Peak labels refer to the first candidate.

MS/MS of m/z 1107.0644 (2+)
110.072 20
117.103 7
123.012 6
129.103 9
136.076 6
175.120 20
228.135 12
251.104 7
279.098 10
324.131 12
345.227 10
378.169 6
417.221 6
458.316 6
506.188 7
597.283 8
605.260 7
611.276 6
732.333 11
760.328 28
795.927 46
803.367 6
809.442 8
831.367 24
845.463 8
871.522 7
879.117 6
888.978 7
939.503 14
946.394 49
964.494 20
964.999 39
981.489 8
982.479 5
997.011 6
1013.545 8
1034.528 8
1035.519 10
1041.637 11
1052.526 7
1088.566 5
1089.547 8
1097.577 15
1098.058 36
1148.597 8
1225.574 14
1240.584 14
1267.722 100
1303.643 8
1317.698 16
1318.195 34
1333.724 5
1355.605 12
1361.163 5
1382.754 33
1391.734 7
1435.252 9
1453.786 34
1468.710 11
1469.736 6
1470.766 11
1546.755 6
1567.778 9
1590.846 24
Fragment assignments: 175.120 is y1 | 345.227 is y3 | 458.316 is y4 | 871.522 is y7 | 1041.637 is y9 | 1267.722 is y11 | 1382.754 is y12 | 1453.786 is y13 | 1590.846 is y14 | 795.927 is y14^2+ | 845.463 is y15^2+ | 888.978 is y16^2+ | 939.503 is y17^2+ | 997.011 is y18^2+ | 760.328 is b7 | 831.367 is b8 | 946.394 is b9 | 506.188 is b5-18 | 605.260 is b6-18 | 732.333 is a7 | 803.367 is a8 | 1098.058 is parent-18^2+ | 251.104 is internal YD-28 | 279.098 is internal YD | 324.131 is internal HAD | 110.072 is Imm-H | 136.076 is Imm-Y
Plausible peptides:
- GYDTSVHADPEGLWNIIAVR | near certain
Modified residues: none; Monoisotopic mass: 2212.0913 Da; Explained intensity: 59%; Organism: Nitratidesulfovibrio vulgaris; Neutral mass: 2212.114 Da
Likely co-fragmented peptide: VQGNAQDGVGNTMDGGHIVIDGMAGDVLGYAMR [z=3] - 228.135 is b2 | 597.283 is y5 | 809.442 is y7 | 981.489 is y9 | 1052.526 is y10 | 1240.584 is y12 | 1567.778 is y15

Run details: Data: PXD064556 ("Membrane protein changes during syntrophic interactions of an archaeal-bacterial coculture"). Species listed for the study: Nitratidesulfovibrio vulgaris str. Hildenborough and Methanococcus maripaludis S2. Recorded for this sample: material: whole cells; medium: CCMA medium, anaerobic, 37 °C; time: stationary phase. Peptides were produced with trypsin as the protease. Precursors were fragmented using HCD; instrument: Orbitrap Exploris 480.